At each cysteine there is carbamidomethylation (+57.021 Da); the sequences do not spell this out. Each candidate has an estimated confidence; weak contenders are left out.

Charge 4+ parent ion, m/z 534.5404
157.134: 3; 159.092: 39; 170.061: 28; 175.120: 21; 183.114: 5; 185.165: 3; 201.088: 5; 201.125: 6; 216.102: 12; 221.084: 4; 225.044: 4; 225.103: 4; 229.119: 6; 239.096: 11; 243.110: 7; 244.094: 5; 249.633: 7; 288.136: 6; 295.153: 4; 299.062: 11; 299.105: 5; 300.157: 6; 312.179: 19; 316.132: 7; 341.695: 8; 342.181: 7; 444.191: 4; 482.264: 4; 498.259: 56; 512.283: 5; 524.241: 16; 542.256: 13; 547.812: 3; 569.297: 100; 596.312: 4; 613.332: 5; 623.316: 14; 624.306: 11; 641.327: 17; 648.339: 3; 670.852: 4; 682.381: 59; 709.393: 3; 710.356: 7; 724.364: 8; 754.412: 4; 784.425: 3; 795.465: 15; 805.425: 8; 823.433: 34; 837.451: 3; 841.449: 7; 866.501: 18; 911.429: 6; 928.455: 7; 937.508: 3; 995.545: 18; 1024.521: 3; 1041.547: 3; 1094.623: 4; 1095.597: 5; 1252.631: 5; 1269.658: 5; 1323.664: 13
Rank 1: WEQLKDQIVEALLAWHR
Certainty: 99%
Modified residues: none
Elemental formula: C99H151N27O26
Calculated monoisotopic mass: 2134.1324 Da
Error: +0.1 ppm
Precursor neutral mass: 2134.132 Da
Marked peaks:
175.120 → y1
312.179 → y2
498.259 → y3
249.633 → y3++
569.297 → y4
682.381 → y5
341.695 → y5++
795.465 → y6
866.501 → y7
995.545 → y8
1094.623 → y9
547.812 → y9++
316.132 → b2
444.191 → b3
928.455 → b7
1041.547 → b8
1269.658 → b10
670.852 → b11++
295.153 → y2-NH3
911.429 → b7-NH3
1024.521 → b8-NH3
1252.631 → b10-NH3
1323.664 → b11-NH3
288.136 → a2
201.088 → int EA
201.125 → int VE-CO
229.119 → int VE
244.094 → int DQ
300.157 → int VEA
159.092 → immonium W

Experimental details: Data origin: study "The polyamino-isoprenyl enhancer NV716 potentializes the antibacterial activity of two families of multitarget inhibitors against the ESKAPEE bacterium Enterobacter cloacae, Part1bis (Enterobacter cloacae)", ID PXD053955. The origin of the sample is Enterobacter cloacae. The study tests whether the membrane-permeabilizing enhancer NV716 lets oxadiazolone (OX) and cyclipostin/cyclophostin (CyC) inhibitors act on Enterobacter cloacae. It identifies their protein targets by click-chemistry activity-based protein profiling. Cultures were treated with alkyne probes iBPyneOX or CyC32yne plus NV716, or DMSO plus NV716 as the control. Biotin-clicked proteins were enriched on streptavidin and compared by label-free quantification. Sample conditions: strain: ATCC 23355; material: cell lysate; extract: streptavidin enrichment of click-labelled proteins. Enzymatic digestion was performed using trypsin. Instrument | Q Exactive Plus. Fragment m/z values are singly charged equivalents where a charge could be assigned, and as recorded otherwise.